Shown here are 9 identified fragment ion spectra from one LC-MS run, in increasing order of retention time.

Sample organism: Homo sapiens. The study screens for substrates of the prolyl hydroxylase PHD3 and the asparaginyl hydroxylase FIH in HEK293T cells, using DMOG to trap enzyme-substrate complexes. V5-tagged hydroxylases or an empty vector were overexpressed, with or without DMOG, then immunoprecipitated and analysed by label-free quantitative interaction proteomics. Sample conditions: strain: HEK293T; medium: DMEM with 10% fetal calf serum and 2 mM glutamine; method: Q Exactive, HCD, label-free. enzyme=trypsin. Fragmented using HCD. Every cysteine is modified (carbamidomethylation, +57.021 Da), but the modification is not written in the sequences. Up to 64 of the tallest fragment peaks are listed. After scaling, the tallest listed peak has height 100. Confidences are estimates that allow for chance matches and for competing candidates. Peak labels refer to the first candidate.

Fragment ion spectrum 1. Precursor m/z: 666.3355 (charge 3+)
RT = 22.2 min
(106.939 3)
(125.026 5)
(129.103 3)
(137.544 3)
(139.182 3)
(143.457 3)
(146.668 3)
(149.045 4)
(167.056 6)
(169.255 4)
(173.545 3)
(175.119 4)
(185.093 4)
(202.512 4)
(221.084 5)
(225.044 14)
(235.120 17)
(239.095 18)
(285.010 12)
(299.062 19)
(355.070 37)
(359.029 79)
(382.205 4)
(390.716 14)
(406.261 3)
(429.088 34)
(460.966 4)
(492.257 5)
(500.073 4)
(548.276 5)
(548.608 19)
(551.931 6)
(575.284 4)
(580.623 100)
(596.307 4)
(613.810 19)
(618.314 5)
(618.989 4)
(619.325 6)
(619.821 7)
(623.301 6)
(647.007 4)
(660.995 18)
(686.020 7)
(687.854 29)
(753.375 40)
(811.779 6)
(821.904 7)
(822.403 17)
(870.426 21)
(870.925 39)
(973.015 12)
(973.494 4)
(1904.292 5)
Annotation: 175.119 [y1], 382.205 [y6-NH3^2], 390.716 [y6^2], 492.257 [b5], 580.623 [y14^3], 618.314 [y15^3], 619.325 [y10^2], 619.821 [y10^2 13C], 623.301 [b6], 687.854 [y11^2], 753.375 [y12^2], 821.904 [y13^2], 870.426 [y14^2], 870.925 [y14^2 13C]
Putative peptide: SGLPHMHSQLEHRPSQR
Posterior probability: 90%
Theoretical neutral mass: 1995.9810 Da
Explained intensity: 40%
Protein: Eukaryotic translation initiation factor 4E transporter (EIF4ENIF1, Q9NRA8)
Location: 932-948
Residues the ladder does not order: S1-G2, S8-E11, H12-Q16

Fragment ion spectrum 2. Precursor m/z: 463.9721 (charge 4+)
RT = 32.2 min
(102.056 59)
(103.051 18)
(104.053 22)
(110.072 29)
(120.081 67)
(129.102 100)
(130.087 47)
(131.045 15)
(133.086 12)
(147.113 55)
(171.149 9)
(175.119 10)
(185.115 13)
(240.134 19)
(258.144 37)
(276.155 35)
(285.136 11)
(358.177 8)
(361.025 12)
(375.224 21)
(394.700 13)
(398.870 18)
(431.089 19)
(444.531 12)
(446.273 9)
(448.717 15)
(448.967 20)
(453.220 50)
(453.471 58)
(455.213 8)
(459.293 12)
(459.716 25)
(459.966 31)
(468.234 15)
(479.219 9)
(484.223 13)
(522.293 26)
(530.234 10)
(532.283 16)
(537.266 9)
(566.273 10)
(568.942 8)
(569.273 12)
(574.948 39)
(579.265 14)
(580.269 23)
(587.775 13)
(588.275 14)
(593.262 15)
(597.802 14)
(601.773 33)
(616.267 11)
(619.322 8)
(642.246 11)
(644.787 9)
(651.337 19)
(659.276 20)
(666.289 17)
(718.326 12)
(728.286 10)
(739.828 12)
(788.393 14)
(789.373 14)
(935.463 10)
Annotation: 102.056 [E immonium], 103.051 [a1], 104.053 [M immonium], 110.072 [H immonium], 120.081 [F immonium], 129.102 [y1-H2O], 130.087 [y1-NH3], 131.045 [b1], 147.113 [y1], 258.144 [y2-H2O], 276.155 [y2], 285.136 [int. FH], 375.224 [y3], 394.700 [y6^2], 398.870 [y9^3], 444.531 [b10^3], 468.234 [y7^2], 522.293 [y4], 530.234 [b4], 532.283 [y8^2], 574.948 [y13^3], 593.262 [b9-NH3^2], 597.802 [y9^2], 601.773 [b9^2], 642.246 [b5-NH3], 651.337 [y5], 659.276 [b5], 666.289 [b10^2], 718.326 [y11-NH3^2], 739.828 [b11^2], 788.393 [y6], 935.463 [y7]
Putative peptide: [Carbamyl]-SNREEMKFHEFVEK
Posterior probability: 99%
Theoretical neutral mass: 1851.8574 Da
Explained intensity: 63%
Protein: Hypoxia-inducible factor 1-alpha inhibitor (HIF1AN, Q9NWT6)
Location: 118-131
Residues the ladder does not order: N2-E4

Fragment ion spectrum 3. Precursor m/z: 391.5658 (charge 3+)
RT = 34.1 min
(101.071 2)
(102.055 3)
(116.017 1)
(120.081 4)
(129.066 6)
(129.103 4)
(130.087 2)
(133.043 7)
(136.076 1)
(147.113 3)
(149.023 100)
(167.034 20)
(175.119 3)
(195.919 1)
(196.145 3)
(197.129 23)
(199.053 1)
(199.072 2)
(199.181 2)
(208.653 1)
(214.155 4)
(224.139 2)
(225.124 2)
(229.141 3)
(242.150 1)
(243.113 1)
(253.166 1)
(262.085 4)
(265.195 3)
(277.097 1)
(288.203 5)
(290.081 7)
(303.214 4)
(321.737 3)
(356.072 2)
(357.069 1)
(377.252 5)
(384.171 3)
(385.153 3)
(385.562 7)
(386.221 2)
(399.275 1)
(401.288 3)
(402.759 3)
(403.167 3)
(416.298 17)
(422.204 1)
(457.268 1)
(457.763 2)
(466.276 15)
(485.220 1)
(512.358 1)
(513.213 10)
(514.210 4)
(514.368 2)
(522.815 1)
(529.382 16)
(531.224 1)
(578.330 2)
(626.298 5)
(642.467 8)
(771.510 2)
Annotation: 101.071 [a1], 102.055 [E immonium], 129.103 [y1-H2O], 130.087 [y1-NH3], 133.043 [C(cam) immonium], 147.113 [y1], 208.653 [y3^2], 214.155 [a2], 224.139 [b2-H2O], 225.124 [b2-NH3], 242.150 [b2], 265.195 [y4^2], 303.214 [y2], 321.737 [y5^2], 377.252 [y6-H2O^2], 384.171 [b3-H2O], 385.153 [b3-NH3], 385.562 [prec-H2O^3], 399.275 [y3-NH3], 403.167 [int. ICE], 416.298 [y3], 457.268 [y7-H2O^2], 457.763 [y7-NH3^2], 466.276 [y7^2], 512.358 [y4-NH3], 513.213 [b4-H2O], 522.815 [y8^2], 529.382 [y4], 531.224 [b4], 626.298 [b5-H2O], 642.467 [y5], 771.510 [y6]
Putative peptide: QICELLLRK
Posterior probability: 99%
Theoretical neutral mass: 1171.6747 Da
Explained intensity: 40%
Protein: Poly [ADP-ribose] polymerase tankyrase-2 (TNKS2, Q9H2K2)
Location: 381-389
Residues the ladder does not order: none

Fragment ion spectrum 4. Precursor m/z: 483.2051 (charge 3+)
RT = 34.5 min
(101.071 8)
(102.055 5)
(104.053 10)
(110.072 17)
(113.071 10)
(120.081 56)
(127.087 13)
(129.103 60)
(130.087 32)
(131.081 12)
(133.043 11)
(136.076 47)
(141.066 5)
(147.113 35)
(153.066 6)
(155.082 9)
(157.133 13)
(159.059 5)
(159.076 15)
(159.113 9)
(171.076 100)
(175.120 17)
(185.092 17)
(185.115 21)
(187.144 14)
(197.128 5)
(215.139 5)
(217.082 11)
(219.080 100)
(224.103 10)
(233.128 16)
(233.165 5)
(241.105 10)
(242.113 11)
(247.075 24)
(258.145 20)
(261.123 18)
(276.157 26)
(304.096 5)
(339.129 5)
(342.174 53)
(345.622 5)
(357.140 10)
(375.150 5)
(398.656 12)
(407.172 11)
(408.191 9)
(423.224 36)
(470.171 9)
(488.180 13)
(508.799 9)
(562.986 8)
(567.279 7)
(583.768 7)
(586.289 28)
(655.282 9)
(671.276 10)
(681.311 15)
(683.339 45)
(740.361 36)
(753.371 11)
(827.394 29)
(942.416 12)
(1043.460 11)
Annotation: 102.055 [E immonium], 104.053 [M immonium], 120.081 [F immonium], 127.087 [int. GP-CO], 129.103 [y1-H2O], 130.087 [y1-NH3], 131.081 [int. GT-CO], 136.076 [Y immonium], 141.066 [int. GT-H2O], 147.113 [y1], 155.082 [int. GP], 159.076 [int. GT], 217.082 [int. TD], 219.080 [a2], 224.103 [int. SGP-H2O], 233.128 [int. PY-CO], 242.113 [int. SGP], 247.075 [b2], 258.145 [y2-H2O], 261.123 [int. PY], 276.157 [y2], 304.096 [b3], 342.174 [y5^2], 357.140 [int. DSGP], 375.150 [int. GTTD], 408.191 [int. PYF], 423.224 [y3], 488.180 [b5-H2O], 586.289 [y4], 683.339 [y5], 740.361 [y6], 827.394 [y7], 942.416 [y8], 1043.460 [y9]
Putative peptide: DMGTTDSGPYFEK
Posterior probability: 99%
Theoretical neutral mass: 1446.5973 Da
Explained intensity: 68%
Protein: Trinucleotide repeat-containing gene 6B protein (TNRC6B, Q9UPQ9)
Location: 1125-1137
Residues the ladder does not order: D1-M2

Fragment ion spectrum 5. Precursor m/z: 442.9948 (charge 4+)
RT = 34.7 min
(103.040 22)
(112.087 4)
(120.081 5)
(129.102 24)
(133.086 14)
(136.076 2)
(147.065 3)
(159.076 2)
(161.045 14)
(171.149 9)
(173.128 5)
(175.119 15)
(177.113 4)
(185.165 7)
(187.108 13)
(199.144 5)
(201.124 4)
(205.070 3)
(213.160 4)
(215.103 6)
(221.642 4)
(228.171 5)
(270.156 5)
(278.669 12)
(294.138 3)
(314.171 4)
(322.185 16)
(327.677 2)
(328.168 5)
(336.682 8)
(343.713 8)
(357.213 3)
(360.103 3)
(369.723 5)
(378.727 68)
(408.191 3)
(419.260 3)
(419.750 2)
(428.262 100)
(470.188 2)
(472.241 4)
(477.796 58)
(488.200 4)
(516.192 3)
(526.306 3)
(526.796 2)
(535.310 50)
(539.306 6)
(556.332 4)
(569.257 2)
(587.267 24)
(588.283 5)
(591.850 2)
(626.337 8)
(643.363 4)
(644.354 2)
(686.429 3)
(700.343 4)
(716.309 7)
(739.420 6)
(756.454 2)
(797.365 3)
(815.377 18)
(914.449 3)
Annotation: 112.087 [R-NH3 immonium], 171.149 [int. VV-CO], 173.128 [int. LS-CO], 175.119 [y1], 185.165 [int. VL-CO], 187.108 [int. DV-CO], 199.144 [int. VV], 201.124 [int. LS], 213.160 [int. VL], 215.103 [int. DV], 228.171 [b2], 270.156 [y4-NH3^2], 278.669 [y4^2], 294.138 [b5^2], 314.171 [int. DVV], 322.185 [y5^2], 357.213 [b3], 360.103 [int. EDD], 369.723 [y6-H2O^2], 378.727 [y6^2], 408.191 [b7^2], 419.260 [y7-H2O^2], 419.750 [y7-NH3^2], 428.262 [y7^2], 472.241 [b4], 477.796 [y8^2], 488.200 [int. KEDD], 526.306 [y9-H2O^2], 526.796 [y9-NH3^2], 535.310 [y9^2], 539.306 [y4-NH3], 556.332 [y4], 569.257 [b5-H2O], 587.267 [b5], 591.850 [y10^2], 626.337 [y5-NH3], 643.363 [y5], 739.420 [y6-NH3], 756.454 [y6], 797.365 [b7-H2O], 815.377 [b7], 914.449 [b8]
Putative peptide: VKEDDLDVVLSPQRR
Posterior probability: 98%
Theoretical neutral mass: 1767.9479 Da
Explained intensity: 78%
Protein: Eukaryotic translation initiation factor 4E transporter (EIF4ENIF1, Q9NRA8)
Location: 105-119
Residues the ladder does not order: V1-K2, P12-R14

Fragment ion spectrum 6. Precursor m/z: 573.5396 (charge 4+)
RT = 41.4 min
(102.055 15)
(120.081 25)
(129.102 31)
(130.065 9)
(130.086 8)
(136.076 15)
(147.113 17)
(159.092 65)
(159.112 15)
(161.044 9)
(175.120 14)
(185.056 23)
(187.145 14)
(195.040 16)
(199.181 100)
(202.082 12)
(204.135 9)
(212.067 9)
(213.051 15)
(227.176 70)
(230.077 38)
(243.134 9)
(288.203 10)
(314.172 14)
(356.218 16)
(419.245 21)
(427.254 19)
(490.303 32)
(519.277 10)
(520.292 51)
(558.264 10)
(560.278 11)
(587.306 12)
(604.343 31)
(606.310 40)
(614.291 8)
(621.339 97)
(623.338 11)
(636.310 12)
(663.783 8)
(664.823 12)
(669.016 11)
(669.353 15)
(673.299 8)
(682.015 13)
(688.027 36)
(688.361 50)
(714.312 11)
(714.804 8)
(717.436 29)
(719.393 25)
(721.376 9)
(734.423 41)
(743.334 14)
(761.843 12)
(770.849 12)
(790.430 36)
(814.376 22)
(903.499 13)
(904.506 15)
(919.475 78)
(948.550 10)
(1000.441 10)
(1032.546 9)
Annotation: 102.055 [E immonium], 175.120 [y1], 202.082 [a2], 212.067 [b2-H2O], 213.051 [b2-NH3], 230.077 [b2], 288.203 [y2], 419.245 [y3], 520.292 [y4], 621.339 [y5], 663.783 [b13-NH3^2], 669.016 [y18^3], 669.353 [y18^3 13C], 688.027 [y19^3], 688.361 [y19^3 13C], 714.312 [b14-NH3^2], 734.423 [y6], 770.849 [b15-NH3^2], 948.550 [y8]
Putative peptide: DNGPGSTRGEKEDTLLTTMLR
Posterior probability: 90%
Theoretical neutral mass: 2290.1223 Da
Explained intensity: 33%
Protein: Ankyrin repeat and SAM domain-containing protein 6 (ANKS6, Q68DC2)
Location: 521-541
Residues the ladder does not order: D1-N2, P4-D13, T14-L15

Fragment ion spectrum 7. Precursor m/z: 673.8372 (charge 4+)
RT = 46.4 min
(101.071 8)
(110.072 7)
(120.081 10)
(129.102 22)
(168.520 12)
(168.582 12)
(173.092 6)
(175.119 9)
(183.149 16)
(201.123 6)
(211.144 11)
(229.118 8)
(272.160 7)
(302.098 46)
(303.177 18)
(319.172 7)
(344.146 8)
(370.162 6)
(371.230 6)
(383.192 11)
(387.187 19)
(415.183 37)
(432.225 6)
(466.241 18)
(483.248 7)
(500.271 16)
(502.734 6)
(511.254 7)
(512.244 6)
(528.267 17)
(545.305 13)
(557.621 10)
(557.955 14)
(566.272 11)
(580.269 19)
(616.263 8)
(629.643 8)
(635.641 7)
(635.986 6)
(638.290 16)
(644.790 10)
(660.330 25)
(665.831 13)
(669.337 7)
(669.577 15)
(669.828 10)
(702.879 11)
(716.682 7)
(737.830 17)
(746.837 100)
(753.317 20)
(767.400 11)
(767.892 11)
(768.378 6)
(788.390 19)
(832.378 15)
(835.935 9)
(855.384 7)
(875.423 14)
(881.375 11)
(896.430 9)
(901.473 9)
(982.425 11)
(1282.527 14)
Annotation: 101.071 [Q immonium], 110.072 [H immonium], 120.081 [F immonium], 175.119 [y1], 303.177 [y2], 371.230 [int. EKL], 387.187 [b9^3], 432.225 [y3], 502.734 [b8-H2O^2], 512.244 [b12^3], 545.305 [y4], 557.621 [y13^3], 557.955 [y13^3 13C], 580.269 [b9^2], 616.263 [b5], 635.641 [b15^3], 644.790 [b10^2], 660.330 [y5], 669.337 [prec-H2O^4], 669.577 [prec-NH3^4], 669.828 [prec-NH3^4 13C], 702.879 [y11^2], 716.682 [b17^3], 767.400 [y12^2], 788.390 [y6], 832.378 [b13^2], 835.935 [y13^2], 896.430 [b14^2], 901.473 [y7]
Putative peptide: SNREEMKFHEFVEKLQDIQ[Deamidated]QR
Posterior probability: 90%
Alternative assignments: SNREEMKFHEFVEKLQDIQQ[Deamidated]R, probability 5%
These differ only in where the modification sits.
Theoretical neutral mass: 2691.3075 Da
Explained intensity: 37%
Protein: Hypoxia-inducible factor 1-alpha inhibitor (HIF1AN, Q9NWT6)
Location: 118-138
Residues the ladder does not order: S1-E5, M6-F8, F11-V12

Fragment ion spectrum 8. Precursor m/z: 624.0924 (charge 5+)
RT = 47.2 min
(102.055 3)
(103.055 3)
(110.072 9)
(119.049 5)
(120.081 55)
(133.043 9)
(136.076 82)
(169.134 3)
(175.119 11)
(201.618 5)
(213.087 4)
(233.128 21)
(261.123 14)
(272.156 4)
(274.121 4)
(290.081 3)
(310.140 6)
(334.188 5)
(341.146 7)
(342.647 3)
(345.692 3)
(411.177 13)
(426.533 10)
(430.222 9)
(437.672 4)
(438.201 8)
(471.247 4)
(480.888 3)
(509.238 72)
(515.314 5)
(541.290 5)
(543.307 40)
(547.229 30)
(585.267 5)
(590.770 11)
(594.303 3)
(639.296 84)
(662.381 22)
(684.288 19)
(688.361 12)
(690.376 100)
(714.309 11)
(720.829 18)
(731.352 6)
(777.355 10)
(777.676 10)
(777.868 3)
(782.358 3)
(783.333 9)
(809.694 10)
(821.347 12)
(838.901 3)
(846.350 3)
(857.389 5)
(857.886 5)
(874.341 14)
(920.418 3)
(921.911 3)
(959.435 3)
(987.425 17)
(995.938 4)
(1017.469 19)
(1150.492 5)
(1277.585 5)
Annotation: 102.055 [E immonium], 110.072 [H immonium], 120.081 [F immonium], 133.043 [C(cam) immonium], 136.076 [Y immonium], 175.119 [y1], 213.087 [int. PD], 233.128 [int. YP-CO], 261.123 [int. YP], 272.156 [b4^2], 274.121 [y4^2], 290.081 [int. EC], 310.140 [int. PPD], 334.188 [int. PVH], 341.146 [int. PDQ], 342.647 [y5^2], 345.692 [b5^2], 411.177 [y6^2], 426.533 [y10^3], 430.222 [b3], 438.201 [int. PPDQ], 471.247 [int. PVHH], 480.888 [y11^3], 509.238 [y8^2], 515.314 [a4], 543.307 [b4], 547.229 [y4], 585.267 [int. PPDQF], 590.770 [y9^2], 594.303 [int. PYPVH], 639.296 [y10^2], 662.381 [a5], 684.288 [y5], 690.376 [b5], 714.309 [int. PPDQFE], 720.829 [y11^2], 782.358 [b12^2], 809.694 [y19^3], 821.347 [y6], 838.901 [b13^2], 857.389 [y13^2], 857.886 [y13^2 13C], 920.418 [y7], 921.911 [y14^2], 1017.469 [y8], 1277.585 [y10]
Putative peptide: RCILFPPDQFECLYPYPVHHPCDR
Posterior probability: 99%
Theoretical neutral mass: 3115.4255 Da
Explained intensity: 87%
Protein: Hypoxia-inducible factor 1-alpha inhibitor (HIF1AN, Q9NWT6)
Location: 215-238
Residues the ladder does not order: R1-I3, P6-F10, P21-D23

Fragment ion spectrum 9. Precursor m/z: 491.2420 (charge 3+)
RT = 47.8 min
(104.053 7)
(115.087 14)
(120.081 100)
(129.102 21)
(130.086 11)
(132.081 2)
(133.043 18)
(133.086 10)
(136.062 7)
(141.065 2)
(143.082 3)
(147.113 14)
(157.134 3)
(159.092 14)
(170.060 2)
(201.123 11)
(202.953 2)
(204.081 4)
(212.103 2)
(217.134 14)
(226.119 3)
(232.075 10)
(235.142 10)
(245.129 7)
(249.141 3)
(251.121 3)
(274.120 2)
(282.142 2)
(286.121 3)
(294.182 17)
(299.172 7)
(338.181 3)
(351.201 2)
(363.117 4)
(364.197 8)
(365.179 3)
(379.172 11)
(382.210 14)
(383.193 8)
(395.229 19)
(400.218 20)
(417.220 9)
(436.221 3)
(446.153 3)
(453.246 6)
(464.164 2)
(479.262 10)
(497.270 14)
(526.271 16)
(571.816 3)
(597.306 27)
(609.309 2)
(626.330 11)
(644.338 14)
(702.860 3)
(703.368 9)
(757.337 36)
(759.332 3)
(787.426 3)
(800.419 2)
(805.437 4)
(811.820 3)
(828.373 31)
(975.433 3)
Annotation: 104.053 [M immonium], 120.081 [F immonium], 129.102 [y1-H2O], 130.086 [y1-NH3], 133.043 [C(cam) immonium], 147.113 [y1], 204.081 [int. AC-CO], 217.134 [int. PF-CO], 232.075 [int. AC], 245.129 [int. PF], 282.142 [b3-NH3], 294.182 [y2], 299.172 [b3], 363.117 [int. CAM], 379.172 [y6^2], 382.210 [b4-H2O], 383.193 [b4-NH3], 395.229 [y3], 400.218 [b4], 464.164 [int. CAMT], 479.262 [b5-H2O], 497.270 [b5], 526.271 [y4], 597.306 [y5], 626.330 [b6-H2O], 644.338 [b6], 757.337 [y6], 828.373 [y7], 975.433 [y8]
Putative peptide: QGLTPFACAMTFK
Posterior probability: 99%
Theoretical neutral mass: 1470.6999 Da
Explained intensity: 74%
Protein: Rabankyrin-5 (ANKFY1, Q9P2R3)
Location: 836-848
Residues the ladder does not order: Q1-L3